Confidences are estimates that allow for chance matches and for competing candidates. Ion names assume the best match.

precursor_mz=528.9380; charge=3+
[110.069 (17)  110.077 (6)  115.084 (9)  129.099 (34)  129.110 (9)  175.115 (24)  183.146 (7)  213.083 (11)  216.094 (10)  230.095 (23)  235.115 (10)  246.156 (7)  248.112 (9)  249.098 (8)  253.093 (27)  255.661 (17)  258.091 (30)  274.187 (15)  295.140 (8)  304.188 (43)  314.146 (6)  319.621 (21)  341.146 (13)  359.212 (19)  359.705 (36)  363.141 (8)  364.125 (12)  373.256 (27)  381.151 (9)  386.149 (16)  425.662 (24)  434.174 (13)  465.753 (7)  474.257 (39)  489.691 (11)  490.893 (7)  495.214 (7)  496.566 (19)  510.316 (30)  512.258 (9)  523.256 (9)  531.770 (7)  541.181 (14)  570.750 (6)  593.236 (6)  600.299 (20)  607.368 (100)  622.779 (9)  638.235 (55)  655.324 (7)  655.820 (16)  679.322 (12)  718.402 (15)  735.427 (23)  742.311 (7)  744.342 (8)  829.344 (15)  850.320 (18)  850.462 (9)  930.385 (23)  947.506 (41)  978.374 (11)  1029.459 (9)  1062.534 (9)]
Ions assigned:
246.156,y2 +AR
512.258,y4 +HE
314.146,y5 2+ +D
742.311,y6 +D
829.344,y7 +S
930.385,y8 +T
1029.459,y9 +V
622.779,y11 2+ +SQ
679.322,y12 2+ +L
570.750,y10-NH3 2+
523.256,prec-NH3 3+
Best hit: KVLSQVTSDDHEAR 99%
Theoretical neutral mass: 1583.7903 Da; Precursor mass error: +1.1 ppm; Source protein: Uncharacterized protein (GPY51_12595, A0A6L9JPF4); Position in protein: 929-942; Protein's organism: Photorhabdus laumondii; Observed mass: 1583.792 Da

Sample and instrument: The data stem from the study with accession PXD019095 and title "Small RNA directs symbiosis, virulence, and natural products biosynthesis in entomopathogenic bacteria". The analysed material came from Photorhabdus laumondii. Digestion: trypsin. The peptides were measured on Q Exactive.